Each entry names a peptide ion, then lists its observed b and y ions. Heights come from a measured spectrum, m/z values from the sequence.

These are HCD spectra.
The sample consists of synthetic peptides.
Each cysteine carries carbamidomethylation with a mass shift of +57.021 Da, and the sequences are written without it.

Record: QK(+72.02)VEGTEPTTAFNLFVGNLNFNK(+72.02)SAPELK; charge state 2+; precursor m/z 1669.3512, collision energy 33
pk 486.292 100 y4;
pk 329.182 52 b2;
pk 1503.780 45 y13;
pk 644.361 33 y6;
pk 557.329 29 y5;
pk 958.520 29 y8;
pk 428.250 28 b3;
pk 260.197 27 y2;
pk 1219.632 25 y10;
pk 844.477 19 y7;
pk 1602.849 18 y14;
pk 1105.589 18 y9;
pk 1332.716 15 y11;
pk 1749.917 15 y15;
pk 844.405 12 b7;
pk 1446.759 10 y12;
pk 1863.001 6 y16;
pk 147.113 5 y1;
pk 557.293 4 b4;
pk 715.362 4 b6;
pk 389.239 3 y3

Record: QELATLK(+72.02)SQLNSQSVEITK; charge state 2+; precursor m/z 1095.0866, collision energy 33
pk 258.108 100 b2;
pk 371.193 67 b3;
pk 1333.696 56 y12;
pk 248.160 39 y2;
pk 490.287 37 y4;
pk 676.388 36 y6;
pk 147.113 31 y1;
pk 1005.521 31 y9;
pk 891.478 30 y8;
pk 361.245 29 y3;
pk 1533.812 27 y13;
pk 1118.605 20 y10;
pk 543.277 16 b5;
pk 1246.664 15 y11;
pk 589.356 15 y5;
pk 442.230 14 b4;
pk 1747.944 11 y15;
pk 856.477 11 b7;
pk 804.446 7 y7

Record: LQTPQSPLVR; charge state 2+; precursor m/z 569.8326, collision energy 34
pk 796.468 100 y7;
pk 897.515 61 y8;
pk 242.150 46 b2;
pk 175.119 21 y1;
pk 571.356 21 y5;
pk 398.737 20 y7++;
pk 484.324 13 y4;
pk 699.415 11 y6;
pk 343.198 11 b3;
pk 440.250 10 b4;
pk 449.261 5 y8++;
pk 274.187 3 y2;
pk 1025.574 1 y9

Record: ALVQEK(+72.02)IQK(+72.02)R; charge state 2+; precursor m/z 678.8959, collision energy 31
pk 185.128 100 b2;
pk 945.536 83 y6;
pk 1073.595 69 y7;
pk 616.378 58 y4;
pk 503.294 55 y3;
pk 816.494 42 y5;
pk 175.119 35 y1;
pk 1172.663 24 y8;
pk 375.235 21 y2;
pk 284.197 19 b3;
pk 537.301 13 y7++;
pk 586.835 7 y8++;
pk 541.298 5 b5;
pk 412.255 5 b4;
pk 408.751 5 y5++;
pk 741.414 5 b6;
pk 473.272 2 y6++;
pk 854.498 2 b7;
pk 982.557 1 b8;
pk 491.782 1 b8++;
pk 1285.747 1 y9;
pk 643.377 1 y9++

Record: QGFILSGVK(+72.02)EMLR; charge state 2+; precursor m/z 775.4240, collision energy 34
pk 904.492 100 y7;
pk 847.471 22 y6;
pk 333.156 4 b3;
pk 703.377 3 b7;
pk 175.119 3 y1;
pk 446.240 2 b4;
pk 991.524 2 y8;
pk 186.087 1 b2;
pk 548.286 1 y4;
pk 1104.608 1 y9;
pk 559.324 1 b5;
pk 688.368 1 b12++

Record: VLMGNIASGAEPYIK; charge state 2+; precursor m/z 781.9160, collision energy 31
pk 935.483 100 y9;
pk 520.313 99 y4;
pk 213.160 90 b2;
pk 864.446 67 y8;
pk 777.414 30 y7;
pk 147.113 26 y1;
pk 1219.632 20 y12;
pk 515.265 20 b5;
pk 1350.672 20 y13;
pk 260.197 17 y2;
pk 1048.567 15 y10;
pk 720.393 13 y6;
pk 1162.610 12 y11;
pk 628.349 12 b6;
pk 649.356 9 y5;
pk 423.260 9 y3;
pk 401.222 7 b4;
pk 786.418 5 b8;
pk 699.386 4 b7;
pk 914.476 4 b10;
pk 610.320 4 y12++;
pk 1303.635 2 b13;
pk 732.382 2 y14++;
pk 675.840 2 y13++;
pk 468.245 1 y9++;
pk 1463.756 1 y14

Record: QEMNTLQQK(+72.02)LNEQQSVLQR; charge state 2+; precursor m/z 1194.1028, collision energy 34
pk 1101.565 100 y9;
pk 416.262 83 y3;
pk 1214.649 74 y10;
pk 175.119 59 y1;
pk 1414.765 55 y11;
pk 602.362 44 y5;
pk 858.479 40 y7;
pk 258.108 39 b2;
pk 303.178 38 y2;
pk 1670.882 35 y13;
pk 987.522 32 y8;
pk 1542.823 30 y12;
pk 730.421 29 y6;
pk 389.149 22 b3;
pk 515.330 21 y4;
pk 1783.966 12 y14

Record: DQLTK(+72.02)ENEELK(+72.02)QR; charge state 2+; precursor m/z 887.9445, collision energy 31
pk 244.093 100 b2;
pk 357.177 35 b3;
pk 1418.712 33 y10;
pk 1117.548 33 y8;
pk 503.294 25 y3;
pk 175.119 25 y1;
pk 1317.664 23 y9;
pk 303.178 22 y2;
pk 988.506 21 y7;
pk 616.378 14 y4;
pk 745.420 13 y5;
pk 874.463 13 y6;
pk 458.225 11 b4;
pk 659.336 7 y9++;
pk 658.341 5 b5;
pk 1531.796 4 y11;
pk 787.383 3 b6;
pk 766.402 3 y11++;
pk 709.860 2 y10++;
pk 1030.469 2 b8;
pk 559.278 1 y8++;
pk 1159.511 1 b9

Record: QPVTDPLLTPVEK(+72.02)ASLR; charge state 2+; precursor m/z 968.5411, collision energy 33
pk 1395.821 100 y12;
pk 971.552 61 y8;
pk 1072.600 46 y9;
pk 1185.684 26 y10;
pk 1510.848 10 y13;
pk 1611.895 10 y14;
pk 175.119 9 y1;
pk 325.187 8 b3;
pk 646.388 8 y5;
pk 1298.768 6 y11;
pk 1710.964 5 y15;
pk 226.119 5 b2;
pk 288.203 4 y2;
pk 775.431 4 y6;
pk 698.414 3 y12++;
pk 375.235 2 y3;
pk 446.272 2 y4;
pk 874.499 2 y7;
pk 541.262 2 b5;
pk 486.280 2 y8++;
pk 426.235 1 b4;
pk 864.483 1 b8;
pk 536.803 1 y9++

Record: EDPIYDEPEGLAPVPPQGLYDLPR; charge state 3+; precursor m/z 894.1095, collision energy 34
pk 578.311 100 y10++;
pk 1155.616 66 y10;
pk 1351.737 37 y12;
pk 1058.563 32 y9;
pk 385.256 29 y3;
pk 175.119 20 y1;
pk 529.785 18 y9++;
pk 833.452 17 y7;
pk 272.172 12 y2;
pk 862.346 12 b7;
pk 618.277 11 b5;
pk 1329.584 9 b12;
pk 961.510 7 y8;
pk 663.346 7 y5;
pk 1145.463 7 b10;
pk 245.077 6 b2;
pk 455.214 5 b4;
pk 342.130 4 b3

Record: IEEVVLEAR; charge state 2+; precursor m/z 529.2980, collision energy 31
pk 815.462 100 y7;
pk 243.134 69 b2;
pk 587.351 57 y5;
pk 488.283 38 y4;
pk 686.420 38 y6;
pk 944.505 35 y8;
pk 246.156 31 y2;
pk 372.177 30 b3;
pk 375.199 17 y3;
pk 175.119 15 y1;
pk 471.245 10 b4;
pk 294.179 3 y5++;
pk 570.313 3 b5;
pk 472.756 1 y8++;
pk 343.713 1 y6++;
pk 244.645 1 y4++;
pk 883.477 1 b8;
pk 812.440 1 b7

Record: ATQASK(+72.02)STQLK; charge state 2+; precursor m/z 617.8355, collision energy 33
pk 934.520 100 y8;
pk 863.483 80 y7;
pk 576.335 50 y5;
pk 776.451 27 y6;
pk 147.113 26 y1;
pk 1062.579 26 y9;
pk 301.151 20 b3;
pk 489.303 19 y4;
pk 260.197 14 y2;
pk 173.092 12 b2;
pk 372.188 11 b4;
pk 388.255 8 y3;
pk 432.245 7 y7++;
pk 544.783 3 b10++;
pk 531.793 3 y9++;
pk 388.729 2 y6++;
pk 582.317 2 y10++;
pk 659.336 2 b6;
pk 488.241 1 b9++

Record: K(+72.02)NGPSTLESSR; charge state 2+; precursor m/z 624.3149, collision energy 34
pk 175.119 100 y1;
pk 262.151 52 y2;
pk 933.464 36 y9;
pk 876.442 17 y8;
pk 1047.506 14 y10;
pk 315.166 13 b2;
pk 692.357 12 y6;
pk 779.389 11 y7;
pk 478.226 8 y4;
pk 591.310 8 y5;
pk 349.183 7 y3;
pk 372.188 6 b3;
pk 537.259 4 b10++

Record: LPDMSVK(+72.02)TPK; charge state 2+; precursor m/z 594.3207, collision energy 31
pk 211.144 100 b2;
pk 537.779 46 y9++;
pk 977.497 42 y8;
pk 862.470 26 y7;
pk 731.430 25 y6;
pk 1074.550 24 y9;
pk 244.166 14 y2;
pk 644.398 13 y5;
pk 345.213 10 y3;
pk 544.244 7 b5;
pk 545.329 4 y4;
pk 147.113 4 y1;
pk 457.212 2 b4;
pk 944.476 2 b8;
pk 521.268 1 b9++;
pk 326.171 1 b3